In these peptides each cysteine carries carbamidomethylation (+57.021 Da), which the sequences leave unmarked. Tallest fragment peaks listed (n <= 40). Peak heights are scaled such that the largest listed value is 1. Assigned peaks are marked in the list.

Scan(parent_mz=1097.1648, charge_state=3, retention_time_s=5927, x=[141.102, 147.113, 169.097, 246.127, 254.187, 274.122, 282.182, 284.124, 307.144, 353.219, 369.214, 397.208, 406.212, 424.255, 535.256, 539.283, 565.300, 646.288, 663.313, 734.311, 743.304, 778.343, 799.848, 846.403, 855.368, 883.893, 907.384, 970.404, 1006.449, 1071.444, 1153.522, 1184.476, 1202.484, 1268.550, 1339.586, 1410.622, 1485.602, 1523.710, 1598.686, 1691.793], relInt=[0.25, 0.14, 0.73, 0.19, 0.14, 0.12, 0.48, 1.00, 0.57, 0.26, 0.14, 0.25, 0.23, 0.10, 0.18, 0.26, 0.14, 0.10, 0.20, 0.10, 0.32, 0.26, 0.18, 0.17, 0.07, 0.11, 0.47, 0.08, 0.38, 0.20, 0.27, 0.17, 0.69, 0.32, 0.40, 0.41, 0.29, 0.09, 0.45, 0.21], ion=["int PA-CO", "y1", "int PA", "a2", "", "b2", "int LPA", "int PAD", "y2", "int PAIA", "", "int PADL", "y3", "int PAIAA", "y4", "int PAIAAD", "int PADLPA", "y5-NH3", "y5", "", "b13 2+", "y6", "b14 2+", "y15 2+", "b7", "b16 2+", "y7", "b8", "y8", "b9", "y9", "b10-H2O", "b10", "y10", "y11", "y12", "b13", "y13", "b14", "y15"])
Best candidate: CLSEVEHDTMPADLPAIAADFVEDQEVCK (confidence 99%)
Precursor mass error: +3.1 ppm | Explained intensity: 97% | Cleavages seen: 20 of 28 | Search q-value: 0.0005 | Protein match: Albumin (Alb, P07724) | Organism: Mus musculus | Cleavage: one end was not made by the enzyme

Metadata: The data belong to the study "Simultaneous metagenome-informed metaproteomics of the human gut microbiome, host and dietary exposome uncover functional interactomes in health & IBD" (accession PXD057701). Species in the dataset: Homo sapiens and Mus musculus. Peptides were produced with trypsin as the protease. Dissociation method: HCD.